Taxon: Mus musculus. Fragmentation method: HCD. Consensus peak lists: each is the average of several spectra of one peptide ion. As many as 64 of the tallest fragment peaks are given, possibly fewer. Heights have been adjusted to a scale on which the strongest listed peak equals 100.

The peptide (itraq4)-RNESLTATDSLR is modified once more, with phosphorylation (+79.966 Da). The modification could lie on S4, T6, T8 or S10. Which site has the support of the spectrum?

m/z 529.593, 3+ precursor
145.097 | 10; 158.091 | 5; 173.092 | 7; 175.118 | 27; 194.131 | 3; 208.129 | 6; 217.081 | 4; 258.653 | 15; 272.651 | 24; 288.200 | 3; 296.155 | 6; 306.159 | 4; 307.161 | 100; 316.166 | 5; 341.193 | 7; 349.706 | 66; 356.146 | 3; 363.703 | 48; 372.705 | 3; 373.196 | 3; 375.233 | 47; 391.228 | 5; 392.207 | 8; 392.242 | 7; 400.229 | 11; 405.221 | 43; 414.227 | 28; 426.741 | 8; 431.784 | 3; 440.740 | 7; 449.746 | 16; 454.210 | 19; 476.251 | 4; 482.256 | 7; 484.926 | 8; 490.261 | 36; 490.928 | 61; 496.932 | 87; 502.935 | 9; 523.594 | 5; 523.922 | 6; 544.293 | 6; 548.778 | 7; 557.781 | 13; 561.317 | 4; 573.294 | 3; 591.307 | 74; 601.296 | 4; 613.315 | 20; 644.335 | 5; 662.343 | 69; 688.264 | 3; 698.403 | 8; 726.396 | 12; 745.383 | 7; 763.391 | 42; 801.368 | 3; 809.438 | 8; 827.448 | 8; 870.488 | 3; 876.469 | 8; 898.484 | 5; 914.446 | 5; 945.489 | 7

The modified site is S4, giving (itraq4)-RNES(ph)LTATDSLR. Checked against b4^2+ at 356.146, y7 at 763.391 and y8 at 876.469: S4 fits, no fit for T6. On the basis of y5 at 591.307, y6 at 662.343 and y7 at 763.391, the site that fits is S4, not T8. Ion evidence (y3 at 375.233, y5 at 591.307 and y6 at 662.343) fits S4, not S10.

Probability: 99%
Assignments: 145.097 [int(TA-CO)]; 158.091 [y1-NH3]; 173.092 [int(TA)]; 175.118 [y1]; 208.129 [b2^2+]; 217.081 [int(TD)]; 272.651 [b3^2+]; 288.200 [y2]; 296.155 [y5^2+]; 307.161 [b4-H3PO4^2+]; 356.146 [b4^2+]; 363.703 [b5-H3PO4^2+]; 373.196 [y7-H2O^2+]; 375.233 [y3]; 414.227 [b6-H3PO4^2+]; 449.746 [b7-H3PO4^2+]; 454.210 [b6-H2O^2+]; 490.261 [y4]; 496.932 [parent-H3PO4^3+]; 544.293 [b3]; 557.781 [b9-H3PO4^2+]; 573.294 [y5-H2O]; 591.307 [y5]; 601.296 [b10-H3PO4^2+]; 613.315 [b4-H3PO4]; 644.335 [y6-H2O]; 662.343 [y6]; 726.396 [b5-H3PO4]; 745.383 [y7-H2O]; 763.391 [y7]; 827.448 [b6-H3PO4]; 876.469 [y8]; 898.484 [b7-H3PO4]; 945.489 [y9-H3PO4]